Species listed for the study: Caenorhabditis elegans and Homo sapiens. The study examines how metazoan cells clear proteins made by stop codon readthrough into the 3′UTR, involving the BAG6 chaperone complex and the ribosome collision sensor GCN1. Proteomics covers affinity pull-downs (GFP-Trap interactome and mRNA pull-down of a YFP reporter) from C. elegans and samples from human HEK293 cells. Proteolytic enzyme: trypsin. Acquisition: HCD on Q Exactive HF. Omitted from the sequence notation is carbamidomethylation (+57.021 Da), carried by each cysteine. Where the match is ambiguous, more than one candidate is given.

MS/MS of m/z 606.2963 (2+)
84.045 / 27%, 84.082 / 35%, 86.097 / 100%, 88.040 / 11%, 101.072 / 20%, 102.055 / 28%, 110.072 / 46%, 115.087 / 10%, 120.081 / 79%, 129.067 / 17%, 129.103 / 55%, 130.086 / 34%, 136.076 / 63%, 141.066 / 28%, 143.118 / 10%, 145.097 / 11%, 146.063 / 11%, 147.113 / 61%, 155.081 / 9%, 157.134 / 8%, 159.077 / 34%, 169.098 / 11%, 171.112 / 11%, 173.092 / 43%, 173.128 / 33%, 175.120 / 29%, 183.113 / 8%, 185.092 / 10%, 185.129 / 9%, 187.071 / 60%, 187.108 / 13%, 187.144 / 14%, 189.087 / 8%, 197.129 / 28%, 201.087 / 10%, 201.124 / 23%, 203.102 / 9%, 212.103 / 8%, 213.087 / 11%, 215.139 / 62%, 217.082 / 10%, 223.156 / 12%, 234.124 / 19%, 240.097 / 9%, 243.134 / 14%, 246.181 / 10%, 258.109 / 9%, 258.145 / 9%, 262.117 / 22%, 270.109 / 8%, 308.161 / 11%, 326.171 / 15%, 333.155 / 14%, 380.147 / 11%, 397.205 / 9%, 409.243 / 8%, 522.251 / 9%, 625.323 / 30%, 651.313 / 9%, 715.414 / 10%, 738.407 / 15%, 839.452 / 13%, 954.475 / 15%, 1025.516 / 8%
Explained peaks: Imm-E-H2O at 84.05 | Imm-K-NH3 at 84.08 | Imm-L/I at 86.10 | Imm-D at 88.04 | Imm-E at 102.06 | y1-H2O at 129.10 | y1-NH3 at 130.09 | Imm-Y at 136.08 | y1 at 147.11 | a2 at 159.08 | b2 at 187.07 | b3-H2O at 240.10 | y2 at 246.18 | b3 at 258.11 | internal SEY at 380.15 | y3 at 409.24 | y5 at 625.32 | y6 at 738.41 | y7 at 839.45 | y8 at 954.48 | y9 at 1025.52
Putative peptide: ADADTISEYVK
Conf.: very strong
Calculated monoisotopic mass: 1210.5717 Da
Precursor mass error: +5.2 ppm
Bond coverage: 8 of 10
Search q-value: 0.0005
Protein match: Probable geranylgeranyl transferase type-2 subunit beta (ggtb-1, P41992)
Taxon: Caenorhabditis elegans
Observed mass: 1210.578 Da